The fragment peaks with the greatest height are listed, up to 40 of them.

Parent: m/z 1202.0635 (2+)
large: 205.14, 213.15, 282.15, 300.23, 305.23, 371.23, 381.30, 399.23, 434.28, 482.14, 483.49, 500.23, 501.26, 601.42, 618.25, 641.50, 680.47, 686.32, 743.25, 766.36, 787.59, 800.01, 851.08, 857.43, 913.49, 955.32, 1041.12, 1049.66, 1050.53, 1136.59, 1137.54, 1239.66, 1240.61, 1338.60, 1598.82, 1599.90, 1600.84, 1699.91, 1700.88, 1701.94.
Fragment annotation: 305.23 -> y3; 434.28 -> y4; 618.25 -> y6; 1136.59 -> y11; 1338.60 -> y13; 1598.82 -> y15; 800.01 -> y15^2; 1699.91 -> y16; 205.14 -> b2; 601.42 -> y6-17; 500.23 -> b5-18; 686.32 -> b7-18; 1239.66 -> a12; 1049.66 -> y10 or y20^2; 501.26 -> b5-18 iso1; 1137.54 -> y11 iso1; 1599.90 -> y15 iso1; 1700.88 -> y16 iso1
Peptide call: GFTPDSVTPYTTSSTQDLAEGTK (fairly high)
Molecular formula: C103H159N25O41 | Calculated mass: 2402.1125 Da | Precursor mass error: -0.0 ppm | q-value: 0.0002 | Source protein: cellulase (Ccel_0649, B8I7A6) | Position in protein: 413-435 | Organism: Ruminiclostridium cellulolyticum | Order taken from the database: G1-F2, T3-V7, P9-Y10, S13-D17, L18-A19, G21-K23

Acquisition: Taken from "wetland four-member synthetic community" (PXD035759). Cell pellets lysed in SDS/DTT buffer at 60 °C, TCA/acetone precipitation, filter-aided sample preparation with Trypsin/LysC digestion; 2D-LC-MS/MS, label-free, on an Orbitrap instrument. Conditions of this sample: organism: Ruminiclostridium cellulolyticum + Desulfovibrio vulgaris + Methanospirillum hungatei + Methanosaeta concilii; strain: H10 + Hildenborough + JF-1 + GP6; material: cells (quad-culture cell pellet); medium: modified VM medium with 10 g/L cellulose. Peptides were produced with trypsin as the protease. Setup: LTQ Orbitrap Elite, HCD. Fragment tolerance: 0.5 m/z.